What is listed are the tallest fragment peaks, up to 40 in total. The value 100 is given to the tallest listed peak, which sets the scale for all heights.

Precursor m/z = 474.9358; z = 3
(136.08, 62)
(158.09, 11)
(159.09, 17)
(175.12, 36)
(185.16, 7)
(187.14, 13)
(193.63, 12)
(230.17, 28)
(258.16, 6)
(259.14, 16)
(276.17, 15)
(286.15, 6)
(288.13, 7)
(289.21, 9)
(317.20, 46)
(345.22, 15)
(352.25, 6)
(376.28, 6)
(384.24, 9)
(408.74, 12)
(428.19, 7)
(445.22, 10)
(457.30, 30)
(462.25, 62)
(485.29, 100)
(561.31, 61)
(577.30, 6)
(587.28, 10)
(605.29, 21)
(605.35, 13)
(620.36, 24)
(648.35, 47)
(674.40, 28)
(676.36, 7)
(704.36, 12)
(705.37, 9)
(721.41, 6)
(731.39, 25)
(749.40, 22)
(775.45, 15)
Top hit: (tmt)-SPAYTLVWTR
Assignment confidence: confident
Other candidates: none in contention
PTMs: a TMT 6/10/11-plex tag on the N-terminus
Formula: C64[13C]4H104N15[15N]O17
Calculated monoisotopic mass: 1421.7870 Da
Precursor error: -1.0 ppm
Matched intensity: 81%
Backbone bonds with an ion: 8 of 9
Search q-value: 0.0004
Protein: Basement membrane-specific heparan sulfate proteoglycan core protein (HSPG2, P98160)
Residues the ladder does not order: P2-A3
Fragment assignments:
(136.08, 62) immonium Y
(158.09, 11) y1-NH3
(159.09, 17) immonium W
(175.12, 36) y1
(185.16, 7) unknown
(187.14, 13) unknown
(193.63, 12) unknown
(230.17, 28) whole tag
(258.16, 6) int VW-CO
(259.14, 16) y2-NH3
(276.17, 15) y2
(286.15, 6) int VW
(288.13, 7) int WT
(289.21, 9) a1
(317.20, 46) b1
(345.22, 15) unknown
(352.25, 6) unknown
(376.28, 6) unknown
(384.24, 9) unknown
(408.74, 12) unknown
(428.19, 7) unknown
(445.22, 10) y3-NH3
(457.30, 30) a3
(462.25, 62) y3
(485.29, 100) b3
(561.31, 61) y4
(577.30, 6) unknown
(587.28, 10) unknown
(605.29, 21) unknown
(605.35, 13) unknown
(620.36, 24) a4
(648.35, 47) b4
(674.40, 28) y5
(676.36, 7) unknown
(704.36, 12) unknown
(705.37, 9) unknown
(721.41, 6) a5
(731.39, 25) b5-H2O
(749.40, 22) b5
(775.45, 15) y6

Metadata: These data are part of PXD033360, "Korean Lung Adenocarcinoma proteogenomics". Source species: Homo sapiens. The sample: material: lung tissue; clinical group: never-smoker lung adenocarcinoma without EGFR or ALK alteration; extract: tryptic peptides, high-pH reversed-phase fraction, global proteome; fraction: 17. The proteins had been digested by trypsin. Peptides were fragmented with HCD and the spectra were recorded on Q Exactive.